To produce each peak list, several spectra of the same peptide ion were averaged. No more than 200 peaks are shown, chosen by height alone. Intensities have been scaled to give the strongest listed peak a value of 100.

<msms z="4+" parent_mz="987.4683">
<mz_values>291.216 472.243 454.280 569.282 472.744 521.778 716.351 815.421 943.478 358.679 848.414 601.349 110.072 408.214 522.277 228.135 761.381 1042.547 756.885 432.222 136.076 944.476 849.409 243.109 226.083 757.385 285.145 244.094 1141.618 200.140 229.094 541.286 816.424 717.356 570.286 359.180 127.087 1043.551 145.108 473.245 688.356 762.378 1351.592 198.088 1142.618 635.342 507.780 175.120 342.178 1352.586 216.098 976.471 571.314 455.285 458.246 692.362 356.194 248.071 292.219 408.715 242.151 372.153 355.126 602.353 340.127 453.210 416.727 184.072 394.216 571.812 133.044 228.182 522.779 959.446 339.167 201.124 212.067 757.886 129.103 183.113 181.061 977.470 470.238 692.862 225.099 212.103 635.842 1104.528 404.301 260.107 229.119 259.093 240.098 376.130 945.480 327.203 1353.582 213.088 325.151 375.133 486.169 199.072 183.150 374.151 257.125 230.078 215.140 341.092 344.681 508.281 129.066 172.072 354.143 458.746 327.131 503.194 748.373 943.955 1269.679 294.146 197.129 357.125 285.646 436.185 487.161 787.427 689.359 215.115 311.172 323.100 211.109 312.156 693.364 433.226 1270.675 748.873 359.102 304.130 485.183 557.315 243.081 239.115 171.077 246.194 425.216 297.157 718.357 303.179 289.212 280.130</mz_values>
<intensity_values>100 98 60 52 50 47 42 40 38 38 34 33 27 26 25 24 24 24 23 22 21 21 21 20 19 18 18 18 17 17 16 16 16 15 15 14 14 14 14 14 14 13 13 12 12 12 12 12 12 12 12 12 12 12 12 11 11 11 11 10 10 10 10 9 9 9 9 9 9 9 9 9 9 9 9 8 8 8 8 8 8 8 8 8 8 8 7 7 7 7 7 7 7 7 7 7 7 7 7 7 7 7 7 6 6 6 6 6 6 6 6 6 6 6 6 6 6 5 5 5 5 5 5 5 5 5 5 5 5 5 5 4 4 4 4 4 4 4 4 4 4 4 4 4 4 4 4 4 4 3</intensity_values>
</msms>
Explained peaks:
ion	m/z
y1	291.216
y2	454.280
y3	601.349
y4	761.381
y5	848.414
y6	976.471
y7	1104.528
y9	1351.592
b2	303.179
b3	432.222
b4	569.282
b4^2+	285.145
b5	716.351
b5^2+	358.679
b6	815.421
b6^2+	408.214
b7	943.478
b7^2+	472.243
b8	1042.547
b8^2+	521.778
b9	1141.618
b9^2+	571.314
b10	1269.679
b10^2+	635.342
b11^2+	692.362
b12^2+	756.885
y6-NH3	959.446
b12-NH3^2+	748.373
a4	541.286
a5	688.356
a6	787.427
internal QS-H2O	198.088
internal VQ-CO	200.140
internal QN-CO	215.115
internal QS	216.098
internal NE-H2O	226.083
internal VQ	228.135
internal NN	229.094
internal LQ	242.151
internal QN	243.109
internal NE	244.094
internal SC(+57.02)	248.071
internal QQ	257.125
internal MQ	260.107
internal VQV	327.203
internal VQN	342.178
internal QNE-H2O	354.143
internal QNL	356.194
internal NEM-H2O	357.125
internal QNE	372.153
internal MQN	374.151
internal NEM	375.133
internal QSC(+57.02)	376.130
internal NLQN	470.238
internal QNEM	503.194
imm(H)	110.072
imm(C(cam))	133.044
imm(Y)	136.076
cleaved tag	145.108
b4^2+ M+1	285.646
y1 M+1	292.219
b5^2+ M+1	359.180
b6^2+ M+1	408.715
b3 M+1	433.226
y2 M+1	455.285
b7^2+ M+1	472.744
b7^2+ M+2	473.245
b8^2+ M+1	522.277
b8^2+ M+2	522.779
b4 M+1	570.286
b9^2+ M+1	571.812
y3 M+1	602.353
b10^2+ M+1	635.842
a5 M+1	689.359
b11^2+ M+1	692.862
b11^2+ M+2	693.364
b5 M+1	717.356
b5 M+2	718.357
b12-NH3^2+ M+1	748.873
b12^2+ M+1	757.385
b12^2+ M+2	757.886
y4 M+1	762.378
b6 M+1	816.424
y5 M+1	849.409
b7 M+1	944.476
b7 M+2	945.480
y6 M+1	977.470
b8 M+1	1043.551
b9 M+1	1142.618
b10 M+1	1270.675
y9 M+1	1352.586
y9 M+2	1353.582
Leading candidate: (+144.10)-GTEHFVQVVQNEMQNLQNNLQSC(+57.02)QQSC(+57.02)FYK(+144.10), probability 99%
Molecular formula: C162[13C]6H260N48[15N]2O54S3
Matched intensity: 80%
Bond coverage: 19 of 29
Order taken from the database: G1-T2, M13-Q21, S22-C23

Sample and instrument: Sample species: Plasmodium falciparum. How were the ions fragmented? By HCD.